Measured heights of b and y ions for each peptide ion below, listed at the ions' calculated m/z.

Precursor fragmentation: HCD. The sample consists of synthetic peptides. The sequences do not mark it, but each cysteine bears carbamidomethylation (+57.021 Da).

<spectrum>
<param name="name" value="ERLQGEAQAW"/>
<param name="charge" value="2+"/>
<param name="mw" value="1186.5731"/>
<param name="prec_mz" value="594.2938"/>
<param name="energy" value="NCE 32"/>
<masses>205.097 276.134 286.151 357.182 392.701 399.235 456.730 492.249 527.294 584.315 713.358 784.395 912.453 983.490</masses>
<heights>90 53 5 5 11 4 5 9 21 9 66 51 100 73</heights>
<ann>"y1" "y2" "b2" "b6++" "b7++" "b3" "b8++" "b9++" "b4" "b5" "b6" "b7" "b8" "b9"</ann>
</spectrum>

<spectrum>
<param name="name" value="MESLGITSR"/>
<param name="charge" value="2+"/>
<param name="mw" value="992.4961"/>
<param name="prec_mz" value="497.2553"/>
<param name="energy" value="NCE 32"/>
<masses>175.119 261.090 262.151 348.122 363.199 476.283 533.304 646.388 733.420 862.463</masses>
<heights>6 42 3 18 16 9 69 21 100 26</heights>
<ann>"y1" "b2" "y2" "b3" "y3" "y4" "y5" "y6" "y7" "y8"</ann>
</spectrum>

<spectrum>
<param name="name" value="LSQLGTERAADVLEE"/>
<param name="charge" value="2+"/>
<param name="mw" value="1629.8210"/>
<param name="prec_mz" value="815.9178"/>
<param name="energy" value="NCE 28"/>
<masses>148.060 201.123 277.103 329.182 390.187 442.266 478.762 489.255 499.287 514.280 571.794 604.282 621.328 677.870 715.860 729.378 742.391 759.376 885.479 902.458 956.516 1027.553 1031.500 1132.548 1142.580 1189.570 1241.648 1302.654 1354.733 1430.712 1483.775 1517.744</masses>
<heights>19 9 39 48 37 21 3 4 4 5 88 3 60 13 1 1 12 1 12 8 9 28 9 13 75 67 100 29 76 4 5 4</heights>
<ann>"y1" "b2" "y2" "b3" "y3" "b4" "b9++" "y4" "b5" "b10++" "b11++" "y5" "b12++" "b13++" "y13++" "b7" "b14++" "y14++" "b8" "y8" "b9" "b10" "y9" "y10" "b11" "y11" "b12" "y12" "b13" "y13" "b14" "y14"</ann>
</spectrum>

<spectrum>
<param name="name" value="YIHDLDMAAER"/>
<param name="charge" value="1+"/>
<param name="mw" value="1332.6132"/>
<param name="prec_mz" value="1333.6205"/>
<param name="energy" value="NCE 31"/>
<masses>175.119 414.214 446.236 529.241 577.276 642.325 692.303 757.352 805.387 888.392 920.414 959.429 1030.466 1159.509</masses>
<heights>24 12 9 12 100 7 8 21 60 10 8 15 15 19</heights>
<ann>"y1" "b3" "y4" "b4" "y5" "b5" "y6" "b6" "y7" "b7" "y8" "b8" "b9" "b10"</ann>
</spectrum>

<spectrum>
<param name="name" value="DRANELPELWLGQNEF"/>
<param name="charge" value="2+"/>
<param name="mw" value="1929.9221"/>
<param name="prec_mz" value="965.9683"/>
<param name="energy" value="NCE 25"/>
<masses>166.086 272.135 295.129 343.172 409.172 457.215 519.764 537.230 586.258 594.252 612.804 669.346 697.857 699.342 707.336 761.886 796.395 818.908 883.429 893.415 925.437 1006.499 1038.521 1135.542 1224.601 1232.595 1337.685 1345.679 1394.706 1522.765</masses>
<heights>2 3 2 1 16 3 2 6 16 18 6 4 2 100 27 2 5 8 25 27 17 5 45 1 36 36 32 2 4 4</heights>
<ann>"y1" "b2" "y2" "b3" "y3" "b4" "b9++" "y4" "b5" "y5" "b10++" "b11++" "b12++" "b6" "y6" "b13++" "b7" "b14++" "b15++" "y7" "b8" "y8" "b9" "y9" "b10" "y10" "b11" "y11" "b12" "b13"</ann>
</spectrum>